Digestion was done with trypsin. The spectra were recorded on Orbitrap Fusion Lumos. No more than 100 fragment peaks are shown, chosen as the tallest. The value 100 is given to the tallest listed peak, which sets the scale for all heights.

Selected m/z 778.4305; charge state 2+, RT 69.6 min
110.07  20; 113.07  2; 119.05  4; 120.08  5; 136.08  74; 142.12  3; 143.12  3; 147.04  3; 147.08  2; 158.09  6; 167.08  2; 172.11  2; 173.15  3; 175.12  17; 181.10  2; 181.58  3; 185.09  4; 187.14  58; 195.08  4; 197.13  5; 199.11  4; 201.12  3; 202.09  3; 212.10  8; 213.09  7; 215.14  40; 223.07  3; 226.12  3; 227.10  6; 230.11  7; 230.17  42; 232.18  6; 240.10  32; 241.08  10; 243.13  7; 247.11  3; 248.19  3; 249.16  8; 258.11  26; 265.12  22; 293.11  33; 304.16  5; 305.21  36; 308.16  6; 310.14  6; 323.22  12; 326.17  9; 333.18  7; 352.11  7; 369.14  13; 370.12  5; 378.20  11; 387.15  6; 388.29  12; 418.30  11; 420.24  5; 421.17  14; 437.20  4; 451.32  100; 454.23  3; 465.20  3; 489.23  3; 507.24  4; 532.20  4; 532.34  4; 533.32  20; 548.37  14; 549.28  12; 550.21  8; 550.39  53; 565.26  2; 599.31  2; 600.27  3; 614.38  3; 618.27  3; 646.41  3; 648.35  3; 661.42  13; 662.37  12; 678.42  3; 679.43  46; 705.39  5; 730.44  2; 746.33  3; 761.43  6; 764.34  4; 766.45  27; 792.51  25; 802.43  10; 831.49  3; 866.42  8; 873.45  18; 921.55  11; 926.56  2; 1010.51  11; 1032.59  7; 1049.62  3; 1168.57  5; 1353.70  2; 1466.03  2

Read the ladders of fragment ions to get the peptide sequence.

In neutral form, the 2+ precursor at m/z 778.4305 has a mass of 1554.846 Da.

y series, read from the C-terminus, beginning at water plus a proton (19.018):
y1 451.32: +432.30 = K(+304.21)
y2 550.39: +99.07 = V
y3 679.43: +129.04 = E
y4 792.51: +113.08 = L/I
y5 921.55: +129.04 = E
y6 1049.62: +128.07 = Q
What is left from the last y ion to MH+: 506.23 = a gap (residues unknown)

b ions, from the N-terminus, starting at a proton (1.007):
b2 215.14: +214.13 = possibly L/I + T (order not shown)
b3 378.20: +163.06 = Y
b4 507.24: +129.04 = E
b6 764.34: +257.10 = possibly A + W, or C(+57.02) + P, or E + Q (order not shown)

What the steps support is [214.13 Da]YEQELEVK(tmtpro); they leave the rest open. L is written for L/I.

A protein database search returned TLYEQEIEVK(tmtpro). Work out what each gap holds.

- TL: calculated 214.132, observed 214.13
Total: 1554.847 Da calculated, 1554.846 Da from the precursor.

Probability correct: 99%
Marked peaks: {"y1": 451.32, "imm. Y": 136.08, "a2": 187.14, "y2": 550.39, "y3": 679.43, "b2": 215.14, "tag ion": 305.21, "int YE": 293.11, "int EQ-H2O": 240.10, "int EQ": 258.11, "y4": 792.51, "int YE-CO": 265.12, "int YEQ": 421.17, "y3-H2O": 661.42, "int EQE-H2O": 369.14, "b3": 378.20, "y5": 921.55, "int YEQE": 550.21, "int EQ-CO": 230.11, "y6-NH3": 1032.59, "int EI": 243.13, "int EQE": 387.15, "b2-H2O": 197.13, "b4": 507.24, "b6": 764.34, "b5-NH3": 618.27, "b4-H2O": 489.23, "y6": 1049.62, "b6-H2O": 746.33}